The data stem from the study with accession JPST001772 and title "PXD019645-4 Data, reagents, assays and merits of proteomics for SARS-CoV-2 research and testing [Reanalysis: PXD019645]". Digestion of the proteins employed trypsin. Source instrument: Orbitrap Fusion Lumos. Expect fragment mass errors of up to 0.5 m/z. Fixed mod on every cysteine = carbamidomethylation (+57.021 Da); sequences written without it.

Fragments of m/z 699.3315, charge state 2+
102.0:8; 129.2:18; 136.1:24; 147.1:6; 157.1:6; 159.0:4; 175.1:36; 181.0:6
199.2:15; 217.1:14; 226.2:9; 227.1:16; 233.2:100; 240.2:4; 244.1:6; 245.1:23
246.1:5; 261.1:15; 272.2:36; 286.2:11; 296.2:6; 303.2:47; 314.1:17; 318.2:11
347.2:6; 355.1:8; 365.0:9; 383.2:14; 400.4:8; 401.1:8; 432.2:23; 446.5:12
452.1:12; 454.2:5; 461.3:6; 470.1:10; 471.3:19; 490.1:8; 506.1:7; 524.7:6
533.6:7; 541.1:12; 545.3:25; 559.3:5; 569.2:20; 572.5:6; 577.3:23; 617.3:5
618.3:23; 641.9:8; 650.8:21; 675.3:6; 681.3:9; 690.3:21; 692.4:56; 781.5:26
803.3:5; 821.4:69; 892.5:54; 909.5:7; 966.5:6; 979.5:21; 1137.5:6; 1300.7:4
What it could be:
1) EDSSSAEFLEKR [99%]
Mods: none | Molecular formula: C58H92N16O24 | Precursor neutral mass: 1396.648 Da
Annotation: 102.0 a1 | 157.1 y1-H2O | 175.1 y1 | 217.1 a2 | 227.1 b2-H2O | 245.1 b2 | 286.2 y2-NH3 | 303.2 y2 | 314.1 b3-H2O | 401.1 b4-H2O | 432.2 y3 | 506.1 b5 | 524.7 y9-H2O++ | 545.3 y4 | 559.3 b6-H2O | 577.3 b6 or y10++ | 675.3 y5-NH3 | 690.3 precursor-H2O++ | 692.4 y5 | 803.3 y6-H2O | 821.4 y6 | 892.5 y7 | 966.5 b9 | 979.5 y8